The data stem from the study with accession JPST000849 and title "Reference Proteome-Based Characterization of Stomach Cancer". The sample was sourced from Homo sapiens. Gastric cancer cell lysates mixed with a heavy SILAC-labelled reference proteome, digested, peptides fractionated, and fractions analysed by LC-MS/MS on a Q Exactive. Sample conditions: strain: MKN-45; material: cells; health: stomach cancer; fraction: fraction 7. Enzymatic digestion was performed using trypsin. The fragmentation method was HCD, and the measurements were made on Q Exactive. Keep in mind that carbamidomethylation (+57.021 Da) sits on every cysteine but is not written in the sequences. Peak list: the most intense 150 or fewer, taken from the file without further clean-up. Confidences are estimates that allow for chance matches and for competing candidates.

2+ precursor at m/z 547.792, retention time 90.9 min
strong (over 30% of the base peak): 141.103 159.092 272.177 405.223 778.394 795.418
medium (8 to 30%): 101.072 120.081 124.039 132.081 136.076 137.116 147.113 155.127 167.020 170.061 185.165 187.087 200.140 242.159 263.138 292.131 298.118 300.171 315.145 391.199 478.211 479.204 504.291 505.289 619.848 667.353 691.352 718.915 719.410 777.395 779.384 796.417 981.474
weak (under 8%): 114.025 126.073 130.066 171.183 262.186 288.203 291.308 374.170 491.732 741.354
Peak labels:
155.127 y1
242.159 y2
405.223 y3
504.291 y4
667.353 y5
795.418 y6
300.171 b2
137.116 y1-H2O
777.395 y6-H2O
778.394 y6-NH3
272.177 a2
263.138 internal-YV
292.131 internal-QY
315.145 internal-WQ
391.199 internal-QYV
478.211 internal-WQY
101.072 immonium Q
136.076 immonium Y
159.092 immonium W
796.417 y6 M+1
Peptide matches: {"IWQYVYSK(+8.01)": 0.98}
Formula: C48[13C]6H75N9[15N]2O13
Intensity explained: 55%
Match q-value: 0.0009
Neutral mass: 1093.569 Da
Residues whose order the peaks leave open: I1-W2